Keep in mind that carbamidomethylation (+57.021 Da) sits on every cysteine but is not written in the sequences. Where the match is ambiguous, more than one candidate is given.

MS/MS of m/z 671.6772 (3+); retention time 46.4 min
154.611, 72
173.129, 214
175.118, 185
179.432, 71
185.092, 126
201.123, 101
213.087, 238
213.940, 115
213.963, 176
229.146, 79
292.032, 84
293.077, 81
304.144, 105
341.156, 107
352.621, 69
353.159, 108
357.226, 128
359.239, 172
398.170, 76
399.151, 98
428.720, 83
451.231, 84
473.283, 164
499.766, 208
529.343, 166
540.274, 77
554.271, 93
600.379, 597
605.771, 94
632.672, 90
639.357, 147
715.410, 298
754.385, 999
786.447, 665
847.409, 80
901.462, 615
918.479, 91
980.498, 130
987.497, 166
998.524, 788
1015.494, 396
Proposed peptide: TVRPANDFNPDADAK[Acetyl]ALR (99%)
Modifications: acetylation on K15
Elemental formula: C86H137N27O29
Intensity explained: 77%
Protein's organism: Homo sapiens
Precursor neutral mass: 2012.010 Da
Termini: one end was not made by the enzyme
Fragment matches:
a2 173.13
y1 175.12
internal-PD-CO 185.09
b2 201.12
internal-PD 213.09
b3 357.23
y3 359.24
internal-PDAD 399.15
b8^2 451.23
y9^2 499.77
y4 529.34
y5 600.38
b11-NH3^2 605.77
b6 639.36
y6 715.41
b7 754.39
y7 786.45
b8 901.46
a9 987.50
y9 998.52
b9 1015.49

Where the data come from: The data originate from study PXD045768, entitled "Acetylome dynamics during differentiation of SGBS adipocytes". Organism(s): Homo sapiens. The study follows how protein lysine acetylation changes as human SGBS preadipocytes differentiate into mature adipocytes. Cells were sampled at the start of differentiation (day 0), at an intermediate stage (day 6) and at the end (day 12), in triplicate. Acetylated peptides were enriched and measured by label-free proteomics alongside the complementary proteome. Conditions of this sample: strain: SGBS; material: differentiating adipocytes (cells); treatment: adipogenic differentiation; extract: acetyl-lysine immunoaffinity enriched peptides. Digestion of the proteins employed trypsin. Instrument = Q Exactive HF.